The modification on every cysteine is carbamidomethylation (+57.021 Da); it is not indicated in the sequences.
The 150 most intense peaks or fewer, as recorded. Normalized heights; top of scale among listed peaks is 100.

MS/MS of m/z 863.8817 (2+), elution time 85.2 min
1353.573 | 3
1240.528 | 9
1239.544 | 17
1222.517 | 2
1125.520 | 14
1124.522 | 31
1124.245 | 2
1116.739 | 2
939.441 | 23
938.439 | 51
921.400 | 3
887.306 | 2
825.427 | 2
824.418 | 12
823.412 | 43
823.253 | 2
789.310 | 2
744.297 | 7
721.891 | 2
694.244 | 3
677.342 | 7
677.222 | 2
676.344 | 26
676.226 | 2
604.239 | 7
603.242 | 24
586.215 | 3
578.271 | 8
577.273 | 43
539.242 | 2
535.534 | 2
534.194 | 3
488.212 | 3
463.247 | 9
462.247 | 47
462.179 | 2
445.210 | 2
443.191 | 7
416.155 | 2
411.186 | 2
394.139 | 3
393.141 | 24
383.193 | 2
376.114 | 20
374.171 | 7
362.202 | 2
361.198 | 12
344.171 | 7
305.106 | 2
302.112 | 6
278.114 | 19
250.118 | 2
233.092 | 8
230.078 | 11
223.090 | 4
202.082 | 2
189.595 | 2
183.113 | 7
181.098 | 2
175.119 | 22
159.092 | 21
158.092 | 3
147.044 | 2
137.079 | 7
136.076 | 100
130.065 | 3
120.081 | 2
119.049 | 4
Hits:
* (-17.03)-QVYNDWDFVDTWR: 99%
Modifications: cyclisation to pyroglutamate on the N-terminus | Elemental formula: C81H103N19O24 | Error: +3.8 ppm | Cleavages seen: 10 of 12 | Species: Sordaria macrospora | Order not fixed by the main ion series: Q1-Y3
Assigned peaks:
120.081,immonium F
136.076,immonium Y
137.079,immonium Y M+1
158.092,y1-NH3
159.092,immonium W
175.119,y1
183.113,a2
202.082,int(ND-CO)
230.078,int(ND)
250.118,int(YN-CO)
278.114,int(YN)
302.112,int(DW)
344.171,y2-NH3
361.198,y2
362.202,y2 M+1
374.171,b3
393.141,int(YND)
416.155,int(NDW)
462.247,y3
463.247,y3 M+1
488.212,b4
577.273,y4
578.271,y4 M+1
586.215,b5-NH3
603.242,b5
676.344,y5
677.342,y5 M+1
823.412,y6
824.418,y6 M+1
825.427,y6 M+2
938.439,y7
939.441,y7 M+1
1124.522,y8
1125.520,y8 M+1
1222.517,y9-NH3
1239.544,y9

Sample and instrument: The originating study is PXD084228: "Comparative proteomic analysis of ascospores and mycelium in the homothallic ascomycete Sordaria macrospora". The sample was sourced from Sordaria macrospora. Sample details: genotype: wild type; medium: SWG medium. The sample was digested using trypsin. Which instrument and fragmentation? Q Exactive HF and HCD.